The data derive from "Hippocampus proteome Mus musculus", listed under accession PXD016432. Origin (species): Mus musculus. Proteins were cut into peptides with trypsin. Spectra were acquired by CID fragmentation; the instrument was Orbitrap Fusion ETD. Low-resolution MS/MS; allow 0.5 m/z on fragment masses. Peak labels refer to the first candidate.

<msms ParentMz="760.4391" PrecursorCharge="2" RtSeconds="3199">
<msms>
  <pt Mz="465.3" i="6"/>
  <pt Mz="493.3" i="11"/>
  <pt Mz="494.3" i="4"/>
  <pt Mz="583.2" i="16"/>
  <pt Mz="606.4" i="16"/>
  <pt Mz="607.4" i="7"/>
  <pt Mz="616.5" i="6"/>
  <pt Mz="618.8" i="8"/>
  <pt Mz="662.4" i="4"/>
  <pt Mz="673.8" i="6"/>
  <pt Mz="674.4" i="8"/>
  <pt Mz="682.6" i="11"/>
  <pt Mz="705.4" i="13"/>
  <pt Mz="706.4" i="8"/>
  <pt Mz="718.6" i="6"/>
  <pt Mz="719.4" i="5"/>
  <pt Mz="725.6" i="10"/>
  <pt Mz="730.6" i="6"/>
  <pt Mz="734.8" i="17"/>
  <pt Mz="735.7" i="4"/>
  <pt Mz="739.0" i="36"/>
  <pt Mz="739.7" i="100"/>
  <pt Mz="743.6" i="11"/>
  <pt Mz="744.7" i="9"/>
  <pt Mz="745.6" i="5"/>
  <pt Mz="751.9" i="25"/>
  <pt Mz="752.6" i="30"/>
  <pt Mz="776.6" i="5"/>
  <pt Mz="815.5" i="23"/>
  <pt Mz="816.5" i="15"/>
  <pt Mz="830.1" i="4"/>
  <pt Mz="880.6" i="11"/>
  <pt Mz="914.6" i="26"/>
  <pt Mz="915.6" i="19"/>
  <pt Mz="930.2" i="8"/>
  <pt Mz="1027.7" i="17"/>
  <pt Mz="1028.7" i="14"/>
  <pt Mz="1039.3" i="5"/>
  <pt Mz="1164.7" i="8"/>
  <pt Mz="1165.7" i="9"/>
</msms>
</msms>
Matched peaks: 914.6 y(8), 815.5 y(7), 915.6 y(8)+i, 1027.7 y(9), 583.2 y(10)^2, 606.4 b(5), 816.5 y(7)+i, 705.4 b(6), 682.6 y(12)^2, 493.3 b(4), 618.8 y(11)^2, 1164.7 y(10), 607.4 b(5)+i, 465.3 a(4), 616.5 y(5), 776.6 b(7), 494.3 b(4)+i
Peptide call: [+43.0058]-LQAHLVAQTNLLR
Confidence: 0.85
Other contenders: something unlisted (0.15)
PTMs: carbamylation on the N-terminus | Calculated mass: 1518.8631 Da | Precursor mass error: +0.4 ppm | Intensity explained: 38% | Bond coverage: 8 of 12 | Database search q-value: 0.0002 | Protein: Myc box-dependent-interacting protein 1 (Bin1, O08539) | Measured neutral mass: 1518.864 Da | Stretches of unproven order: T9-R13